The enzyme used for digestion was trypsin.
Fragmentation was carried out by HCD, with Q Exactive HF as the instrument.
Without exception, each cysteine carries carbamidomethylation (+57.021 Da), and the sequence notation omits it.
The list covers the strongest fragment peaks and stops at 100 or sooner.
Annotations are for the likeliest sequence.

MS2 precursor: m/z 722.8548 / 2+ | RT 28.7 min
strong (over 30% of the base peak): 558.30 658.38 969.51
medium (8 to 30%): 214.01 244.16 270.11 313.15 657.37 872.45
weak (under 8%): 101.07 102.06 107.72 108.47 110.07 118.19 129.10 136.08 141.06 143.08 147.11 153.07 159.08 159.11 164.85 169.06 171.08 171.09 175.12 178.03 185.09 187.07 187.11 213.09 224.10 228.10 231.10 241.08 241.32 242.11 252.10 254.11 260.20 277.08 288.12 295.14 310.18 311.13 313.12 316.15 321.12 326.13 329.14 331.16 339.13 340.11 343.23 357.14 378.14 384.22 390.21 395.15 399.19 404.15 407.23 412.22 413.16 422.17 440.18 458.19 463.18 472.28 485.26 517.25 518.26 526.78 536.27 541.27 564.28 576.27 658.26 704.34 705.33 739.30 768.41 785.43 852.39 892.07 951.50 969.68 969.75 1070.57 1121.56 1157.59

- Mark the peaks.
  175.12 y1 +R, 390.21 y4 +GGT, 558.30 y6 +PA, 657.37 y7 +V, 785.43 y8 +Q, 872.45 y9 +S, 969.51 y10 +P, 485.26 y10^2, 1157.59 y12 +ST, 187.07 b2 +EG, 288.12 b3 +T, 541.27 y6-17, 768.41 y8-17, 951.50 y10-18, 526.78 y11-18^2, 169.06 b2-18, 270.11 b3-18, 357.14 b4-18, 458.19 b5-18, 102.06 a1, 159.08 a2, 185.09 internal PS, 295.14 internal PSQ-18, 313.15 internal PSQ, 412.22 internal PSQV, 101.07 immonium Q

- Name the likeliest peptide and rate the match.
  EGTSTPSQVPAGGTR
Est. probability: 99%
Also possible: none

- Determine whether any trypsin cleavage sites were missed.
  No missed cleavages.

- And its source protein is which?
  Sterile alpha motif domain-containing protein 11 (Samd11, Q1RNF8, Mus musculus), residues 338 to 352.

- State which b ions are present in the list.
  b2 and b3.

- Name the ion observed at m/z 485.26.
  The ion y10^2 gives the peak at m/z 485.26; it corresponds to the last 10 residues (PSQVPAGGTR), charge 2+.